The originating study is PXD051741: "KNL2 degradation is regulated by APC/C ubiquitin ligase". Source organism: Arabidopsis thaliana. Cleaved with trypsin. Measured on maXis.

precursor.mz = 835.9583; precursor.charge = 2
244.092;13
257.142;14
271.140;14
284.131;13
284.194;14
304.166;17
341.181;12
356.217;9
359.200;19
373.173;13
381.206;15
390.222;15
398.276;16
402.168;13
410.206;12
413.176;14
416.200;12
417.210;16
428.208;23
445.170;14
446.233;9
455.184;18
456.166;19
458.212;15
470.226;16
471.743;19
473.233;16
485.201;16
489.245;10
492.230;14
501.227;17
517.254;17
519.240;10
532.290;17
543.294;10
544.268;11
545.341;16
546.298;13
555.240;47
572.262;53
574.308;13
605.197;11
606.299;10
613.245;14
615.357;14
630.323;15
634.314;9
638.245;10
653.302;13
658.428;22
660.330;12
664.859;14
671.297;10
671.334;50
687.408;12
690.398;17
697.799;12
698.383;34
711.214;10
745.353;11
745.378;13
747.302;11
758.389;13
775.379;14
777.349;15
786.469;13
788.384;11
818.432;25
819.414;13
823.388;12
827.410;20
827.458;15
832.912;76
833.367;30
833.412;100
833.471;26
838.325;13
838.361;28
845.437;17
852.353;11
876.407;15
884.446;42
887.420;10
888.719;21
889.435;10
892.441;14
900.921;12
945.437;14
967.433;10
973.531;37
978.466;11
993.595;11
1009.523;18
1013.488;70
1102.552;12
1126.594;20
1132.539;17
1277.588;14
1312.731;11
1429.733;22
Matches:
- KIGVFIEGEPIEPSR, 0.99
Precursor error: -1.1 ppm
Bonds covered: 7 of 14
Explained peaks: {"y3": 359.200, "b4": 398.276, "b5": 545.341, "b6": 658.428, "y6": 698.383, "precursor-NH3++": 827.458, "y8": 884.446, "b9": 973.531, "y9": 1013.488, "b12": 1312.731, "y13": 1429.733}